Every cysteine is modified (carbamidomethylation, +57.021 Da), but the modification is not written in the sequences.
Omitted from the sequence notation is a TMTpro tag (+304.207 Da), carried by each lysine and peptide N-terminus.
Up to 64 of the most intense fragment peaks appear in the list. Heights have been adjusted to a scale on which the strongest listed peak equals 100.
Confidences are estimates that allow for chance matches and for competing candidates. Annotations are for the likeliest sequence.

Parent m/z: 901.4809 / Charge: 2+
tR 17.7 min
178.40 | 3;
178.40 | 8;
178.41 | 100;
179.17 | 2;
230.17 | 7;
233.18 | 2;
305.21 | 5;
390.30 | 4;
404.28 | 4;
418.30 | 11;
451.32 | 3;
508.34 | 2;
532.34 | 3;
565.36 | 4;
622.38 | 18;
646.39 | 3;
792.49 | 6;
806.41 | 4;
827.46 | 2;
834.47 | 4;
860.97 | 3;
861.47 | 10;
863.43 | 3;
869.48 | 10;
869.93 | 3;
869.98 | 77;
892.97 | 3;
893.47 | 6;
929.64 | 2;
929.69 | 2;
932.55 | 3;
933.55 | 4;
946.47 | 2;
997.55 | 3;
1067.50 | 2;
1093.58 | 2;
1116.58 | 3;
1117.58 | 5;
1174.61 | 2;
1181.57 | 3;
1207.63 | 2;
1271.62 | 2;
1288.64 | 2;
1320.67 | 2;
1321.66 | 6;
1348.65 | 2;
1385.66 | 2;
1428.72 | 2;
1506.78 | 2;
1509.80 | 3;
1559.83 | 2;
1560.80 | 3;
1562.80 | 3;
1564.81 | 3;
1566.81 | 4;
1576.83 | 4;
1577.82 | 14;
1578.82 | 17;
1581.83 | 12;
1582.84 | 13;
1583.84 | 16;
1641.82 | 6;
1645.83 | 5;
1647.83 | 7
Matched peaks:
y1 +K	451.32
y2 +G	508.34
y3 +G	565.36
y4 +G	622.38
y6 +GI	792.49
b1 +L	418.30
b2 +N	532.34
b3 +N	646.39
b4 +C	806.41
b5 +G	863.43
b7 +M(ox)G	1067.50
y8-CH4SO	932.55
y11-CH4SO	1320.67
b6-CH4SO	946.47
b8-CH4SO	1116.58
a1	390.30
p-CH4SO^2	869.48
p-NH3^2	892.97
intact tag	305.21
p-NH3^2 iso1	893.47
Top hit: LNNCGM(ox)GIGGGK (prob. 90%)
Chemical formula: C62[13C]14H130N18[15N]4O23S2 | Intensity explained: 20% | Bonds covered: 11 of 11 | Source protein: Ran GTPase-activating protein 1 (RANGAP1, P46060) | Location: 149-160 | Protein's organism: Homo sapiens | Observed mass: 1800.947 Da | Order not shown by the fragments: none

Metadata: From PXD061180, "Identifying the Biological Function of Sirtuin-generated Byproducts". Organism of origin: Homo sapiens. The sample: strain: HCT116; material: cell lysate; extract: soluble fraction after 48-58 °C heat gradient; multiplexed treatments: water control, O-acetyl-ADP-ribose, ADP-ribose, nicotinamide, NAD, AMP (1 mM each). Protein digestion was performed with trypsin. Acquisition details: instrument Orbitrap Fusion Lumos, fragmentation HCD.